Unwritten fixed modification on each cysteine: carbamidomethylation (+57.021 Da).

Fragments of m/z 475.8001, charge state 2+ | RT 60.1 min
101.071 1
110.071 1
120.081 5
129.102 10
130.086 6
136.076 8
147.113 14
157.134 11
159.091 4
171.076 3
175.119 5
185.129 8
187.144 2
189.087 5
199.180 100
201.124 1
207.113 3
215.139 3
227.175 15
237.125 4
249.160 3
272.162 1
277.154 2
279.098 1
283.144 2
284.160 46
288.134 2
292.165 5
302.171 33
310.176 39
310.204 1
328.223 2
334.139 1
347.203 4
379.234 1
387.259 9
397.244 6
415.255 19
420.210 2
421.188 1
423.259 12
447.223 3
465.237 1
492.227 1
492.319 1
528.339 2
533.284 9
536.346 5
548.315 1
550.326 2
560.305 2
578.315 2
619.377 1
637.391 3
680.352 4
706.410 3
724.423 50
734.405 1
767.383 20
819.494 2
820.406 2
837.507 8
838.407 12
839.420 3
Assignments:
| m/z | ion |
|---|---|
| 147.113 | y_1 |
| 310.176 | y_2 |
| 423.259 | y_3 |
| 536.346 | y_4 |
| 637.391 | y_5 |
| 724.423 | y_6 |
| 837.507 | y_7 |
| 227.175 | b_2 |
| 415.255 | b_4 |
| 528.339 | b_5 |
| 129.102 | y_1-H2O |
| 130.086 | y_1-NH3 |
| 292.165 | y_2-H2O |
| 619.377 | y_5-H2O |
| 706.410 | y_6-H2O |
| 819.494 | y_7-H2O |
| 397.244 | b_4-H2O |
| 199.180 | a_2 |
| 387.259 | a_4 |
| 171.076 | internal ST-H2O |
| 187.144 | internal TL-CO |
| 189.087 | internal ST |
| 201.124 | internal IS |
| 215.139 | internal TL |
| 249.160 | internal IY-CO |
| 277.154 | internal IY |
| 284.160 | internal IST-H2O |
| 302.171 | internal IST |
| 328.223 | internal TLI |
| 136.076 | imm Y |
Match: LISTLIYK - very high
Elemental formula: C46H79N9O12; Precursor error: +0.9 ppm; Matched intensity: 77%; Protein: Exportin-1 (XPO1, O14980); Protein positions: 246-253; Protein's organism: Homo sapiens; Order not fixed by the main ion series: none
Looks chimeric with: IASFWATR (2+), giving y_1 175.119, b_2 185.129, b_3 272.162, y_3 347.203, y_4 533.284, y_5 680.352, y_6 767.383

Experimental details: Biological source: Homo sapiens. The sample: strain: VCaP; material: prostate cancer cell line. Digested with trypsin. Measured on Q Exactive Plus (HCD).